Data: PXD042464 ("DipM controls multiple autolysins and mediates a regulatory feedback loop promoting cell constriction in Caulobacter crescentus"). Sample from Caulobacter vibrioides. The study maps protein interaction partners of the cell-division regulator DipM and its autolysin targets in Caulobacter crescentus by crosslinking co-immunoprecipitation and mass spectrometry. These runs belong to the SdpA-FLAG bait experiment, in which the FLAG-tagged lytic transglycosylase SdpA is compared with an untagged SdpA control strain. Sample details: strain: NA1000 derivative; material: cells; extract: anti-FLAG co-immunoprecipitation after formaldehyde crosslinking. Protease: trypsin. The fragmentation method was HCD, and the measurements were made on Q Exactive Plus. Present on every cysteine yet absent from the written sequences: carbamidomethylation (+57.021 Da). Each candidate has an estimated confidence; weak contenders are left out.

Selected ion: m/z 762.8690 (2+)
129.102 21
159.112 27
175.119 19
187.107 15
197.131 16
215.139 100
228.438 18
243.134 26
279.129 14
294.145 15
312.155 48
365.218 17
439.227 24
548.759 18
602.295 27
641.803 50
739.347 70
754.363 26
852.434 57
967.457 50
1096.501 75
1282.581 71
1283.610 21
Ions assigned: 175.119: y1 +R, 439.227: y3 +TY, 602.295: y4 +Y, 739.347: y5 +H, 852.434: y6 +L, 967.457: y7 +D, 1096.501: y8 +E, 548.759: y8++, 1282.581: y10 +SV, 641.803: y10++, 243.134: b2 +EL, 312.155: b3-H2O, 215.139: a2, 754.363: prec-NH3++, 159.112: internal SV-CO, 187.107: internal SV
Possible identities:
- ELSVEDLHYTYR - almost certain, 99%
Elemental formula: C68H101N17O23; Theoretical neutral mass: 1523.7256 Da; Intensity explained: 85%; Cleavages seen: 8 of 11; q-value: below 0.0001; Source protein: UDP-N-acetylenolpyruvoylglucosamine reductase (murB, B8H085)